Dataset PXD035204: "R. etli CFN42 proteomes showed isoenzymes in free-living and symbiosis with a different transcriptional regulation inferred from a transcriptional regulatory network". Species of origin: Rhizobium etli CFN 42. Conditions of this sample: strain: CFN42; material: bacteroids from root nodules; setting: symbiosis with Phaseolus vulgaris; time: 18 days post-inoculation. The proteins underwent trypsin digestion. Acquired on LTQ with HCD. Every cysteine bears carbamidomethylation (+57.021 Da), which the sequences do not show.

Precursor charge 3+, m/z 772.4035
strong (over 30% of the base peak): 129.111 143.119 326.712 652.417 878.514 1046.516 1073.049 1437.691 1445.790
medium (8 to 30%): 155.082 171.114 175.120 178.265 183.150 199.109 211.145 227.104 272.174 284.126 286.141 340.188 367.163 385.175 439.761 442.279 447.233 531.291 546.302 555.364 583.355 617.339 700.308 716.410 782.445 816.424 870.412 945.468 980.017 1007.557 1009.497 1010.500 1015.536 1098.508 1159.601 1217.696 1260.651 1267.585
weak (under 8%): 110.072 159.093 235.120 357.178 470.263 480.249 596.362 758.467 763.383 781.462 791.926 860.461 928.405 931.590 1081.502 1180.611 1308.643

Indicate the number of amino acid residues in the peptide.
Number of residues: 21.

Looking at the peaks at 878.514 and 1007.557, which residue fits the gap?
The step is 129.043; glutamate (E) has residue mass 129.043 and matches it.

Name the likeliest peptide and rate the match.
GIDATQFHPMPLEPEPLGLPR (very strong)

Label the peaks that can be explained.
y1 = 175.120 | y2 = 272.174 | y4 = 442.279 | y5 = 555.364 | y6 = 652.417 | y6²⁺ = 326.712 | y7 = 781.462 | y8 = 878.514 | y8²⁺ = 439.761 | y9 = 1007.557 | y11 = 1217.696 | y13 = 1445.790 | y14²⁺ = 791.926 | y17²⁺ = 980.017 | y18²⁺ = 1015.536 | y19²⁺ = 1073.049 | b2 = 171.114 | b3 = 286.141 | b4 = 357.178 | b8 = 870.412 | b10 = 1098.508 | b12 = 1308.643 | b13 = 1437.691 | a2 = 143.119 | internal PL-CO = 183.150 | internal EP-CO = 199.109 | internal PL = 211.145 | internal EP = 227.104 | internal HP = 235.120 | internal PLE = 340.188 | immonium H = 110.072